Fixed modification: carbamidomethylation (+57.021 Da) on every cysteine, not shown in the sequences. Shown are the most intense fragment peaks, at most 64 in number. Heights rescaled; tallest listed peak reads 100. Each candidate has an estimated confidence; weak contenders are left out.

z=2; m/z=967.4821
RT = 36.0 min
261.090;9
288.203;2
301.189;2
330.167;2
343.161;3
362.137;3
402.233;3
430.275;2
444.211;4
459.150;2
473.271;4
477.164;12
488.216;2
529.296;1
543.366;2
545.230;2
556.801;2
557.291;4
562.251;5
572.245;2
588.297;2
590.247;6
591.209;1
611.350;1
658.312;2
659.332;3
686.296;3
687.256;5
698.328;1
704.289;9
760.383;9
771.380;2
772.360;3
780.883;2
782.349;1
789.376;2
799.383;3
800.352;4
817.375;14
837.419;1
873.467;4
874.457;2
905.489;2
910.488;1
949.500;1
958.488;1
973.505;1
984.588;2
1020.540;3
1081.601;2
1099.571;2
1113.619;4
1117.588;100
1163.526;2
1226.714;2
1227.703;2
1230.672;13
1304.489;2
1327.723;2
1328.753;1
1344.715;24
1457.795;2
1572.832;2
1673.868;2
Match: METDINLPFLTADATGPK, 99%
Chemical formula: C85H136N20O29S
Mass error: -0.3 ppm
Explained intensity: 78%
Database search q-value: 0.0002
Source protein: Chaperone protein DnaK (dnaK, Q1D7I0)
Position in protein: 270-287
Organism: Myxococcus xanthus
Cleavage: one end was not made by the enzyme
Order not shown by the fragments: M1-E2, G16-K18
Explained peaks:
* 261.09 = b2
* 301.19 = y3
* 330.17 = int TDI
* 343.16 = int DIN
* 362.14 = b3
* 402.23 = y4
* 444.21 = int TDIN
* 459.15 = b4-18
* 473.27 = y5
* 477.16 = b4
* 562.25 = a5
* 588.30 = y6
* 590.25 = b5
* 659.33 = y7
* 704.29 = b6
* 760.38 = y8
* 789.38 = a7
* 800.35 = b7-17
* 817.38 = b7
* 873.47 = y9
* 1020.54 = y10
* 1099.57 = y11-18
* 1117.59 = y11
* 1230.67 = y12
* 1344.72 = y13
* 1457.80 = y14
* 1572.83 = y15
* 1673.87 = y16

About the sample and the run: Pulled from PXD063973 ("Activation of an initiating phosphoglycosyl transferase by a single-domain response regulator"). The sample comes from Myxococcus xanthus DK 1622. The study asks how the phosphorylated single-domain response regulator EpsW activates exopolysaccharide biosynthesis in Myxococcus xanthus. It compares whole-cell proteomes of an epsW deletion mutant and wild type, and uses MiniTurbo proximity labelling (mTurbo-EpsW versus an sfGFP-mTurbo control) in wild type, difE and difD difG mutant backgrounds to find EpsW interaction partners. Sample conditions: strain: DK1622 background; material: cells. Digest: trypsin. Mass spectrometer: Orbitrap Exploris 480. Fragmentation method: HCD.